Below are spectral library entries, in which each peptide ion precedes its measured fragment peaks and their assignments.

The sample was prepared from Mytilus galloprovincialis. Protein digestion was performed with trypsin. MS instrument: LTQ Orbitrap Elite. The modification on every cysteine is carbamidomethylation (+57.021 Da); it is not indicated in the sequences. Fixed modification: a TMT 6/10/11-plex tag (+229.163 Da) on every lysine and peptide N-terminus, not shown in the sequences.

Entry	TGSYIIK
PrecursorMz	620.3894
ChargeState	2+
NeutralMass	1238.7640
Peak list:
* 110.071 7%
* 120.081 2%
* 132.141 3%
* 136.076 8% <immonium Y>
* 173.150 6%
* 175.157 4%
* 183.149 2%
* 186.153 7%
* 188.160 9%
* 201.192 2%
* 230.170 78% <whole tag>
* 246.109 2%
* 248.181 6%
* 251.103 2%
* 251.248 77%
* 253.255 75%
* 257.256 91%
* 257.268 81%
* 259.262 99%
* 261.269 100%
* 287.192 3%
* 290.113 4% <internal-GSY-H2O>
* 303.223 10% <a1>
* 308.124 3% <internal-GSY>
* 315.259 2%
* 329.239 2%
* 331.218 9% <b1>
* 344.213 2%
* 351.312 7%
* 360.244 2% <a2>
* 376.276 27% <y1>
* 388.240 6% <b2>
* 435.294 2%
* 447.277 8% <a3>
* 457.261 2% <b3-H2O>
* 475.271 24% <b3>
* 489.360 25% <y2>
* 566.297 1%
* 575.284 2%
* 592.327 2%
* 594.303 2%
* 602.445 9% <y3>
* 610.340 27% <a4>
* 637.342 2%
* 638.335 47% <b4>
* 665.462 2%
* 669.475 2%
* 723.426 13% <a5>
* 751.421 28% <b5>
* 765.506 5% <y4>
* 836.503 2%
* 852.540 5% <y5>
* 864.505 9% <b6>
* 882.508 2%
* 909.561 8% <y6>
* 915.584 3%
* 1010.608 7%
* 1064.624 3%
* 1067.631 2%
* 1081.647 9%
* 1082.646 31%
* 1084.651 2%
* 1085.653 15%
* 1239.773 25% <prec>
//
Confidence in the match: confident

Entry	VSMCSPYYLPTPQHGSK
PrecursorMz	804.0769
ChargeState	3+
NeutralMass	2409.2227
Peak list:
* 110.070 7% <immonium H>
* 133.042 4% <immonium C(cam)>
* 136.075 21% <immonium Y>
* 171.112 4%
* 176.158 2%
* 181.096 3%
* 186.152 4%
* 188.158 6%
* 226.117 6%
* 229.165 3%
* 230.168 100% <whole tag>
* 233.126 7%
* 248.179 3%
* 253.239 50%
* 253.252 17%
* 255.246 27%
* 255.259 24%
* 257.265 23%
* 261.121 2%
* 261.266 27%
* 301.241 3% <a1>
* 313.242 2%
* 315.257 11%
* 329.236 4% <b1>
* 330.268 3%
* 331.252 4%
* 343.251 20%
* 372.133 2%
* 376.273 5% <y1>
* 386.257 3%
* 414.325 4%
* 416.268 6% <b2>
* 442.319 13%
* 463.303 6% <y2>
* 499.341 9%
* 519.315 3% <a3>
* 520.325 29% <y3>
* 547.307 7% <b3>
* 597.303 2%
* 616.328 4%
* 657.383 22% <y4>
* 679.340 4% <a4>
* 707.335 15% <b4>
* 710.435 7%
* 738.503 3%
* 766.377 7% <a5>
* 768.412 3% <y5-NH3>
* 776.356 8% <b5-H2O>
* 785.439 4% <y5>
* 794.368 38% <b5>
* 842.466 6%
* 870.467 9%
* 882.493 16% <y6>
* 1024.535 6%
* 1026.488 12% <a7>
* 1054.481 23% <b7>
* 1056.469 3%
* 1080.589 6% <y8>
* 1109.621 7%
* 1137.606 4%
* 1189.554 7% <a8>
* 1217.544 5% <b8>
* 1250.695 3%
* 1931.586 2%
//
Confidence in the match: confident

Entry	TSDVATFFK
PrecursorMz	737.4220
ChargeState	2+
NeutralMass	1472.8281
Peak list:
* 101.100 1%
* 110.071 3%
* 120.081 5% <immonium F>
* 136.076 1%
* 173.150 1%
* 175.119 1%
* 175.156 2%
* 186.153 1%
* 188.160 7%
* 219.147 2%
* 229.167 2%
* 230.170 45% <whole tag>
* 248.181 3%
* 249.124 1%
* 251.248 11%
* 253.255 15%
* 255.249 15%
* 255.261 19%
* 257.256 36%
* 257.268 39%
* 259.262 60%
* 259.274 60%
* 261.269 100%
* 263.275 2%
* 287.192 2%
* 302.135 1% <internal-SDV>
* 303.223 5% <a1>
* 331.218 6% <b1>
* 351.312 6%
* 365.218 2%
* 376.276 13% <y1>
* 390.254 1% <a2>
* 418.248 2% <b2>
* 435.275 4%
* 456.207 1%
* 461.292 4%
* 515.264 1% <b3-H2O>
* 523.344 9% <y2>
* 533.277 39% <b3>
* 604.351 3% <a4>
* 632.345 13% <b4>
* 670.411 8% <y3>
* 675.386 3% <a5>
* 685.368 2% <b5-H2O>
* 703.383 13% <b5>
* 751.290 1%
* 760.398 2%
* 771.461 6% <y4>
* 776.434 3% <a6>
* 786.419 5% <b6-H2O>
* 804.430 10% <b6>
* 842.496 7% <y5>
* 923.497 2%
* 933.480 2% <b7-H2O>
* 941.565 6% <y6>
* 951.488 4%
* 1071.568 1%
* 1244.656 2%
* 1299.672 2%
* 1315.713 9%
* 1317.688 2%
* 1318.722 1%
* 1454.649 2%
* 1473.823 6%
//
Confidence in the match: confident

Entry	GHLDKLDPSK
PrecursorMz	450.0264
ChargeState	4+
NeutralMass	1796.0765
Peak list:
* 110.071 11% <immonium H>
* 157.097 2% <internal-PS-CO>
* 173.150 2%
* 175.119 2%
* 185.092 2% <internal-PS>
* 186.153 2%
* 188.160 2%
* 201.124 2% <internal-LD-CO>
* 229.119 3% <internal-LD>
* 229.166 2%
* 230.170 97% <whole tag>
* 247.196 2%
* 248.181 2%
* 251.248 22%
* 253.242 37%
* 255.248 28%
* 255.261 27%
* 259.197 4% <a1>
* 259.262 29%
* 259.275 28%
* 261.269 28%
* 287.192 21% <b1>
* 313.244 7%
* 327.880 4%
* 330.271 14%
* 337.546 2%
* 351.311 2%
* 363.163 2%
* 376.276 27% <y1>
* 380.261 4%
* 386.260 2%
* 396.256 84% <a2>
* 405.243 2%
* 413.248 2% <b7(3+)>
* 424.251 100% <b2>
* 443.355 4%
* 463.308 49% <y2>
* 473.292 13% <internal-DK>
* 501.287 5%
* 509.341 5% <a3>
* 537.335 7% <b3>
* 542.351 2% <y3-H2O>
* 558.380 3%
* 560.360 71% <y3>
* 580.377 3%
* 586.377 15% <internal-LDK>
* 612.394 2%
* 614.371 2%
* 652.362 72% <b4>
* 669.390 5%
* 675.388 6% <y4>
* 685.372 2%
* 701.403 15% <internal-DKLD>
* 741.463 3%
* 814.489 5%
* 852.493 3%
* 899.384 6%
* 967.590 1%
* 981.624 5% <a5>
* 1009.620 20% <b5>
* 1080.602 4%
* 1083.606 2%
* 1094.708 3%
* 1237.732 11% <b7>
//
Confidence in the match: confident

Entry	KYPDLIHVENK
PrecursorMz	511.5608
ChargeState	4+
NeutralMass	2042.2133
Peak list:
* 110.071 38% <immonium H>
* 120.081 2%
* 188.160 1%
* 209.140 4% <internal-HV-CO>
* 213.088 1% <internal-PD>
* 230.171 26% <whole tag>
* 237.135 2% <internal-HV>
* 248.181 10%
* 251.248 21%
* 253.242 26%
* 255.249 21%
* 255.261 20%
* 257.255 19%
* 259.262 21%
* 259.274 17%
* 261.269 20%
* 294.218 1% <b1(2+)>
* 301.244 1%
* 329.239 2%
* 330.271 2%
* 343.254 2%
* 351.312 1%
* 376.276 13% <y1>
* 481.292 2%
* 490.320 9% <y2>
* 529.319 6%
* 537.834 2%
* 559.434 1% <a1>
* 562.266 2%
* 587.429 2% <b1>
* 601.352 2% <y3-H2O>
* 619.362 16% <y3>
* 688.443 2%
* 718.431 9% <y4>
* 722.496 4% <a2>
* 750.490 6% <b2>
* 806.453 2%
* 808.456 4%
* 814.463 3%
* 855.488 2% <y5>
* 890.586 5%
* 913.452 1%
* 920.530 1%
* 957.588 3%
* 962.571 100% <b4>
* 1046.644 2%
* 1047.647 6%
* 1062.579 5%
* 1075.650 32% <b5>
* 1088.631 2%
* 1090.571 11%
* 1160.745 6% <a6>
* 1175.656 1%
* 1188.732 15% <b6>
* 1203.650 3%
* 1203.769 2%
* 1215.742 3%
* 1217.756 3%
* 1218.742 2%
* 1221.769 2%
* 1302.839 2%
* 1373.879 10%
* 1376.886 5%
* 1532.001 6%
//
Confidence in the match: confident